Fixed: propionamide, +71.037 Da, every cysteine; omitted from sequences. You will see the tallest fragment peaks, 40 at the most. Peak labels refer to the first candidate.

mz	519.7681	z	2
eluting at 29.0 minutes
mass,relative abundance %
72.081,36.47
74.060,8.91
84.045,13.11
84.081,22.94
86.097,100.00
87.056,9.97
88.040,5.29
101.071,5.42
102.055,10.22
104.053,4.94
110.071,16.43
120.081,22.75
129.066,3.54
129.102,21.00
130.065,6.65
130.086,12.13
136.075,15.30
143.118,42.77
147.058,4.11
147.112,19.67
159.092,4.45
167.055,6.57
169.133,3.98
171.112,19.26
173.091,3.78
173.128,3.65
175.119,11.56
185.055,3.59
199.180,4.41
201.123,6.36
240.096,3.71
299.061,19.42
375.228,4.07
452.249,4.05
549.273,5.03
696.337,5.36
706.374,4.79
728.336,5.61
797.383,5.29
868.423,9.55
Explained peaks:
- y1 +K, 147.112
- y4 +CLD, 549.273
- y5 +F, 696.337
- y6 +T, 797.383
- y7 +A, 868.423
- b2 +GL, 171.112
- y1-H2O, 129.102
- y1-NH3, 130.086
- a2, 143.118
- internal-AT, 173.091
- imm T, 74.060
- imm K-NH3, 84.081
- imm L/I, 86.097
- imm D, 88.040
- imm F, 120.081
Putative peptide: GLATFCLDK
Probability: 99%
PTMs: only the fixed ones
Molecular formula: C46H75N11O14S
Calculated mass: 1037.5216 Da
Precursor error: +0.1 ppm
Cleavages seen: 5 of 8
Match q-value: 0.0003
Residues the ladder does not order: G1-L2, C6-D8

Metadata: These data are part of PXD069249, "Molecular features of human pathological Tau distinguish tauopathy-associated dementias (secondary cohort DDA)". Organism: Homo sapiens. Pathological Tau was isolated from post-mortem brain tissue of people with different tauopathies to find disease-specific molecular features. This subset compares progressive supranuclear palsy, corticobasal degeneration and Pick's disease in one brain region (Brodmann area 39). Recorded for this sample: material: brain tissue, Brodmann area 39; extract: sarkosyl-insoluble fraction; clinical group: progressive supranuclear palsy. Proteins were subjected to digestion with trypsin. Instrument used: Q Exactive HF. Fragmentation used: HCD.